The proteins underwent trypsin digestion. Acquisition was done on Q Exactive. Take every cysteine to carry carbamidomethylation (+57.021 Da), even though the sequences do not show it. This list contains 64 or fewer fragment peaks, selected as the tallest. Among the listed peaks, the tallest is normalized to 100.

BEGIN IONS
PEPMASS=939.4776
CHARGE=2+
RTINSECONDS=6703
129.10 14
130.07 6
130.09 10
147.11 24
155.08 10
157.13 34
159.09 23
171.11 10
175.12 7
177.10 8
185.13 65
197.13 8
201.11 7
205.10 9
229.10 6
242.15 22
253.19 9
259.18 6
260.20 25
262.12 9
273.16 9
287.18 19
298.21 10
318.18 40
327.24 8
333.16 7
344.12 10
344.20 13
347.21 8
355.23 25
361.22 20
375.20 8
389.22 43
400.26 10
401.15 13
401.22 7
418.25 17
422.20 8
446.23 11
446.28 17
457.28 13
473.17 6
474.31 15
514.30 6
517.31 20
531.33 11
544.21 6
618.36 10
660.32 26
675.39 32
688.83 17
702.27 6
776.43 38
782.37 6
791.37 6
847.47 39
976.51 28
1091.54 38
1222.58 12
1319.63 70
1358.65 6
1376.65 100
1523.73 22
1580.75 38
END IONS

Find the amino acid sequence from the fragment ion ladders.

Precursor m/z = 939.4776, charge = 2+, neutral mass = 1876.941 Da.

With water plus a proton (19.018) as the starting point, the y ladder from the C-terminus reads:
y1 147.11: +128.09 = K
y2 260.20: +113.09 = L/I
y3 446.28: +186.08 = W
y4 517.31: +71.03 = A
y5 618.36: +101.05 = T
y6 675.39: +57.03 = G
y7 776.43: +101.04 = T
y8 847.47: +71.04 = A
y9 976.51: +129.04 = E
y10 1091.54: +115.03 = D
y11 1222.58: +131.04 = M
y12 1319.63: +97.05 = P
y13 1376.65: +57.02 = G
y14 1523.73: +147.08 = F
y15 1580.75: +57.02 = G
What remains between the final y ion and the whole peptide (MH+)? 297.20 = a gap, left open

The b ladder begins at 1.007 (a proton) and is read from the N-terminus:
b2 185.13: +184.12 = tentatively A + L/I, order unknown
b3 298.21: +113.08 = L/I
b4 355.23: +57.02 = G

What the steps support is [184.12]LGFGPMDEATGTAWLK; they leave the rest open. Any L could be I.

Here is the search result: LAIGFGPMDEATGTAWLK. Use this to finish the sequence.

184.12 = LA (calculated 184.121)
Its calculated mass is 1876.939 Da, and the precursor gives 1876.941.

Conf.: very high
Ions assigned:
y1-18: 129.10
y1-17: 130.09
y1: 147.11
int GP: 155.08
a2: 157.13
Imm-W: 159.09
int IG: 171.11
int GF-28: 177.10
b2: 185.13
int PM-28: 201.11
int GF: 205.10
int PM: 229.10
int AIG: 242.15
y2: 260.20
int GFG: 262.12
b3: 298.21
int IGF: 318.18
a4: 327.24
b4: 355.23
int IGFG: 375.20
int AIGF: 389.22
int GPMD: 401.15
y3: 446.28
int PMDE: 473.17
y4: 517.31
int PMDEA: 544.21
y5: 618.36
y12^2+: 660.32
y6: 675.39
y13^2+: 688.83
y7: 776.43
y15-17^2+: 782.37
y8: 847.47
y9: 976.51
y10: 1091.54
y11: 1222.58
y12: 1319.63
y13-18: 1358.65
y13: 1376.65
y14: 1523.73
y15: 1580.75